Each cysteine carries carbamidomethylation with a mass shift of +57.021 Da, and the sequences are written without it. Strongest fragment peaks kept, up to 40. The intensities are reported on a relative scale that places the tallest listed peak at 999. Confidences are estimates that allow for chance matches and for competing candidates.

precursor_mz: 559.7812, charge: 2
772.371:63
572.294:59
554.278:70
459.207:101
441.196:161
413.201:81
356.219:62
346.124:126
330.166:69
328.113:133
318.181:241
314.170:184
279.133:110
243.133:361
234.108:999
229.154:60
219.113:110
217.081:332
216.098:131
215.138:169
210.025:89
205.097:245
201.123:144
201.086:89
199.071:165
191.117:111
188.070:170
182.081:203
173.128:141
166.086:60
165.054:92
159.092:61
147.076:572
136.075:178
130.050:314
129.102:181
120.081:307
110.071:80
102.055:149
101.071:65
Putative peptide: ESEILEAISQ (99%)
Formula: C47H79N11O20
Calculated monoisotopic mass: 1117.5503 Da
Matched intensity: 66%
Backbone bonds with an ion: 7 of 9
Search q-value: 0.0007
Protein: ATP-dependent RNA helicase A (DHX9, Q08211)
Organism: Homo sapiens
Neutral mass: 1117.548 Da
Peptide ends: one end was not made by the enzyme
Residues the ladder does not order: E1-S2, E6-A7
Peak labels: imm(Q) 101.071, a1 102.055, y1-NH3 130.050, y1 147.076, internal IS-CO 173.128, b2-H2O 199.071, internal EA 201.086, internal IS 201.123, internal EI-CO 215.138, y2-H2O 216.098, b2 217.081, y2 234.108, internal EI 243.133, internal LEA 314.170, b3-H2O 328.113, y3-NH3 330.166, b3 346.124, internal EIL 356.219, b4-H2O 441.196, b4 459.207, b5-H2O 554.278, b5 572.294, b7 772.371

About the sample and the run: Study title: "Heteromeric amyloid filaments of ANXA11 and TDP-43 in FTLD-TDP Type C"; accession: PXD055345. The sample was prepared from Homo sapiens. Sample conditions: material: prefrontal cortex, sarkosyl-insoluble filament extract; clinical group: FTLD-TDP type C; extract: sarkosyl-insoluble, chymotrypsin digest; fraction: 1. Protein digestion was performed with chymotrypsin. Instrument = Q Exactive Plus; fragmentation = HCD.